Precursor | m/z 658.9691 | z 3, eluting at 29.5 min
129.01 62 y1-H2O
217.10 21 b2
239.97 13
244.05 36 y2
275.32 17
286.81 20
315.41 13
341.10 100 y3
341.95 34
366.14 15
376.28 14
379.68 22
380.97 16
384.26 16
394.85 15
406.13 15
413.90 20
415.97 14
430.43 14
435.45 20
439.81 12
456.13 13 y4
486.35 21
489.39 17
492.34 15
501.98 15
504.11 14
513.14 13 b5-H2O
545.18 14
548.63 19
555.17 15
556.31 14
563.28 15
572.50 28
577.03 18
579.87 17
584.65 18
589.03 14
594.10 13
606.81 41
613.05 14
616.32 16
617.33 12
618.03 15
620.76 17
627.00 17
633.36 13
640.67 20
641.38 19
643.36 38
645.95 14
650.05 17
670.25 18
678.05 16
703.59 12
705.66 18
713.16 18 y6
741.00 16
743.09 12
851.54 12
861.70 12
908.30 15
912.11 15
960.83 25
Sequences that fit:
#1 TDAKDQSSQGDEEKDPPK (prob. 90%)
PTMs: none; Formula: C79H127N23O36; Monoisotopic mass: 1973.8814 Da; Precursor error: +2.1 ppm; Share of listed intensity explained: 21%; Protein: KN motif and ankyrin repeat domain-containing protein 4 (KANK4, Q5T7N3); Organism: Homo sapiens

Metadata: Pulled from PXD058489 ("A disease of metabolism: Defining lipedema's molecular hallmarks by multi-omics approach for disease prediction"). Sampled organism(s): Homo sapiens. Conditions of this sample: run type: fraction series; material: subcutaneous adipose tissue; fraction: gel slice 1. Protease: trypsin. Acquired on Orbitrap Fusion Lumos. Fragment tolerance: 0.5 m/z.